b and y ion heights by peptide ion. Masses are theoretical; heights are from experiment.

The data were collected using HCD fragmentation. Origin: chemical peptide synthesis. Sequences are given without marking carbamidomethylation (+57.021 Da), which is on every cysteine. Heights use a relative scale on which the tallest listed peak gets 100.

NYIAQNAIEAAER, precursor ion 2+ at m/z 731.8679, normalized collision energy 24
175.12 5 <y1>
278.11 61 <b2>
304.16 7 <y2>
375.20 9 <y3>
391.20 63 <b3>
446.24 13 <y4>
462.23 14 <b4>
501.25 4 <y9^2+>
536.77 2 <y10^2+>
575.28 23 <y5>
590.29 4 <b5>
593.31 13 <y11^2+>
674.85 4 <y12^2+>
688.36 24 <y6>
759.40 20 <y7>
775.37 7 <b7>
873.44 37 <y8>
888.46 3 <b8>
1001.50 37 <y9>
1017.50 2 <b9>
1072.54 100 <y10>
1088.54 2 <b10>
1185.62 35 <y11>
1288.62 1 <b12>

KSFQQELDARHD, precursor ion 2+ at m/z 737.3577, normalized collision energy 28
216.13 7 <b2>
271.10 21 <y2>
363.20 5 <b3>
427.20 8 <y3>
491.26 5 <b4>
492.23 1 <y8^2+>
498.24 100 <y4>
556.26 5 <y9^2+>
602.31 21 <b10^2+>
613.27 20 <y5>
619.32 6 <b5>
629.79 31 <y10^2+>
670.84 93 <b11^2+>
673.31 51 <y11^2+>
726.35 26 <y6>
748.36 8 <b6>
855.40 24 <y7>
861.45 6 <b7>
976.47 53 <b8>
983.45 27 <y8>
1047.51 4 <b9>
1111.51 15 <y9>
1203.61 8 <b10>
1258.58 11 <y10>
1345.61 12 <y11>

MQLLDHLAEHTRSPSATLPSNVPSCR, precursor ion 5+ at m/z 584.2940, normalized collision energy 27
175.12 3 <y1>
260.11 4 <b2>
260.12 19 <y4^2+>
309.66 1 <y5^2+>
335.15 1 <y2>
373.19 2 <b3>
422.18 8 <y3>
458.72 3 <y8^2+>
519.23 100 <y4>
577.29 1 <y16^3+>
594.80 1 <b10^2+>
596.63 1 <b16^3+>
601.30 2 <b5>
601.30 2 <y11^2+>
618.30 4 <y5>
630.32 10 <b17^3+>
645.32 1 <b11^2+>
668.01 7 <b18^3+>
693.35 1 <y13^2+>
700.36 2 <b19^3+>
723.37 6 <b12^2+>
729.37 2 <b20^3+>
732.35 2 <y6>
736.86 1 <y14^2+>
738.36 2 <b6>
766.89 3 <b13^2+>
767.39 2 <b21^3+>
800.41 1 <b22^3+>
815.41 2 <b14^2+>
819.38 2 <y7>
894.45 2 <b16^2+>
922.48 1 <b8>
944.97 17 <b17^2+>
1001.51 23 <b18^2+>
1093.55 2 <b20^2+>
1150.58 2 <b21^2+>

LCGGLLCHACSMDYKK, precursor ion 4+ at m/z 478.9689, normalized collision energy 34
147.11 100 <y1>
219.64 14 <y3^2+>
274.12 20 <b2>
275.21 32 <y2>
388.16 13 <b4>
438.27 30 <y3>
501.25 8 <b5>
553.30 27 <y4>
570.25 28 <y9^2+>
650.27 28 <y10^2+>
706.81 39 <y11^2+>
763.35 9 <y12^2+>
771.37 17 <y6>
820.37 12 <y14^2+>
931.40 12 <y7>
1002.44 18 <y8>
1139.50 8 <y9>

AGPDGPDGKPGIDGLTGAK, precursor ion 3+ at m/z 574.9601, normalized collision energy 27
129.07 4 <b2>
147.11 4 <y1>
226.12 4 <b3>
275.17 2 <y3>
341.15 15 <b4>
376.22 3 <y4>
398.17 9 <b5>
464.76 26 <y10^2+>
546.32 8 <y6>
557.32 23 <y12^2+>
610.25 2 <b7>
614.83 6 <y13^2+>
661.35 12 <y7>
663.36 72 <y14^2+>
691.87 100 <y15^2+>
749.38 47 <y16^2+>
788.88 3 <b18^2+>
795.36 2 <b9>
797.91 20 <y17^2+>
826.42 8 <y18^2+>
831.46 4 <y9>
928.51 39 <y10>